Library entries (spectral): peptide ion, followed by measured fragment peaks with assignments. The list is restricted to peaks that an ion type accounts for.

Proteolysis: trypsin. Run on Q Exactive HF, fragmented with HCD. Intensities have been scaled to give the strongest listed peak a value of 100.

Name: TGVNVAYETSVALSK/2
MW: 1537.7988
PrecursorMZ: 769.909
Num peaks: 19
129.10 57 y1-H2O
136.08 44 immonium Y
147.11 41 y1
159.08 49 b2
234.15 32 y2
258.14 50 b3
271.14 25 GVN internal
347.23 21 y3
355.16 26 b4-NH3
372.19 57 b4
418.27 29 y4
454.23 21 b5-NH3
471.25 33 b5
542.29 41 b6
705.41 24 y7
834.45 26 y8
997.52 68 y9
1068.56 100 y10
1281.66 23 y12
P(correct): 99%